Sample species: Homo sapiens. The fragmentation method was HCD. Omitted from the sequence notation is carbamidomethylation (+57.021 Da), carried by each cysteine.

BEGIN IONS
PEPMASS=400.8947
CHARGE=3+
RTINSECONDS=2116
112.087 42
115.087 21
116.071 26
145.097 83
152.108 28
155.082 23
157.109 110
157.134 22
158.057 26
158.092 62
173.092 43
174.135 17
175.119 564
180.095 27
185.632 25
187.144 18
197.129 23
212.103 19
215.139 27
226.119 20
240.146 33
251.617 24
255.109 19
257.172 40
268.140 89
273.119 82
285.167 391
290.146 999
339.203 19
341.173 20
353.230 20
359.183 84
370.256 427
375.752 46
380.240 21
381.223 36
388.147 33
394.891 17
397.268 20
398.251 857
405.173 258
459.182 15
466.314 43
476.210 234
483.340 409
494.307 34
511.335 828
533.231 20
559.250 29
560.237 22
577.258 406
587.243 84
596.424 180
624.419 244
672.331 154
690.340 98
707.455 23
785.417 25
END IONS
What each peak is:
112.087	imm(R-NH3)
145.097	int(TA-CO)
155.082	int(TA-H2O)
157.109	y1-H2O+
158.092	y1-NH3+
173.092	int(TA)
175.119	y1+
187.144	int(LT-CO)
197.129	int(LT-H2O)
215.139	int(LT)
257.172	a2+
268.140	b2-NH3+
273.119	y2-NH3+
285.167	b2+
290.146	y2+
370.256	a3+
380.240	b3-H2O+
381.223	b3-NH3+
388.147	y3-NH3+
394.891	parent-H2O+++
398.251	b3+
405.173	y3+
459.182	y4-NH3+
476.210	y4+
483.340	a4+
494.307	b4-NH3+
511.335	b4+
559.250	y5-H2O+
577.258	y5+
596.424	a5+
624.419	b5+
672.331	y6-H2O+
690.340	y6+
707.455	b6-H2O+
785.417	y7-H2O+
Candidate: RQLLLTADDR
Confidence: very strong
Mods: none; Calculated mass: 1199.6622 Da; Matched intensity: 91%; Cleavages seen: 8 of 9; Protein match: Fructose-bisphosphate aldolase A (ALDOA, P04075)